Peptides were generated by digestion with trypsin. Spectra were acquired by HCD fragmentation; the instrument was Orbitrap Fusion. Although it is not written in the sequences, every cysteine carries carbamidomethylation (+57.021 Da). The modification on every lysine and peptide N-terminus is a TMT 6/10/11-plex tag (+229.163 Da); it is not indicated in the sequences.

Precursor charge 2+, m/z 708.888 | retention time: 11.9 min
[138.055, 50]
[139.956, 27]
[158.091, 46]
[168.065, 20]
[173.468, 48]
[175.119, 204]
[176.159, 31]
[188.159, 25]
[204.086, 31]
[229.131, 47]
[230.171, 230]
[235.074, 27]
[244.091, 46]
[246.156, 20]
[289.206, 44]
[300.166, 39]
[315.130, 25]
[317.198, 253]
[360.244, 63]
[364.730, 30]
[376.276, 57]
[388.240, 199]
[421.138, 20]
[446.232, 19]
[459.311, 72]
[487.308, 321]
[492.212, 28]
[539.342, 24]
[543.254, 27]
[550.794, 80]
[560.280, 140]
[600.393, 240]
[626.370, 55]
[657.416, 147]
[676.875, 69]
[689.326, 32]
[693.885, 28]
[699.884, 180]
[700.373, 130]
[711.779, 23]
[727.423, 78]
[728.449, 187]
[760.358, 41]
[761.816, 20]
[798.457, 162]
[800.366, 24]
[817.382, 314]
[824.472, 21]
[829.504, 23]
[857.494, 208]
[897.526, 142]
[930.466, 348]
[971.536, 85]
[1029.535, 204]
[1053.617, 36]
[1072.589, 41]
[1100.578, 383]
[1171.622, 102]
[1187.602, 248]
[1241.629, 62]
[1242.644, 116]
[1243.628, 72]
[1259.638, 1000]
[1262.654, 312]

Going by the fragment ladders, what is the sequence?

The neutral mass calculated from the precursor m/z 708.888 and charge 2+ is 1415.761 Da.

y series read C-terminus first; origin at water plus a proton (19.018):
y1 175.119: +156.101 = R
y2 246.156: +71.037 = A
y4 446.232: +200.076 = maybe A + E; order not shown
y5 560.280: +114.048 = N
y6 689.326: +129.046 = E
y7 760.358: +71.032 = A
y8 817.382: +57.024 = G
y9 930.466: +113.084 = L/I
y10 1029.535: +99.069 = V
Delta mass, final y ion to intact peptide (MH+): 387.23 = maybe A + S, or G + T, after taking off the terminal +229.16; order not shown

Take a proton (1.007) as the start and read the b series from the N-terminus:
b2 388.240: +387.233 = maybe A + S, or G + T, after taking off the terminal +229.16; order not shown
b3 487.308: +99.068 = V
b4 600.393: +113.085 = L/I
b5 657.416: +57.023 = G
b6 728.449: +71.033 = A
b7 857.494: +129.045 = E
b8 971.536: +114.042 = N
b9 1100.578: +129.042 = E
b10 1171.622: +71.044 = A
b11 1242.644: +71.022 = A
From the end of the b ladder to the whole peptide (MH+, less water): 156.11 = R

Combined: <gap 387.233>VLGAENEAAR. These steps give only the mass of each gap. I and L are not distinguished.

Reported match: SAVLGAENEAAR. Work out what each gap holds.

The gap of 387.233 is (+229.16)-SA, calculated 387.232.
Whole peptide: calculated 1415.757 Da, measured 1415.761.

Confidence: 0.99
Ions assigned:
ion	m/z
y1-17	158.091
y1	175.119
y2-17	229.131
whole tag	230.171
EN internal	244.091
y2	246.156
a1	289.206
y3-17	300.166
AEN internal	315.130
a2	360.244
b2	388.240
y4	446.232
a3	459.311
b3	487.308
y5-17	543.254
y11(2+)	550.794
y5	560.280
b4	600.393
b5	657.416
y6	689.326
p-18(2+)	699.884
p-17(2+)	700.373
b6	728.449
y7	760.358
y8	817.382
a7	829.504
b7	857.494
y9	930.466
b8	971.536
y10	1029.535
a9	1072.589
b9	1100.578
b10	1171.622
b11	1242.644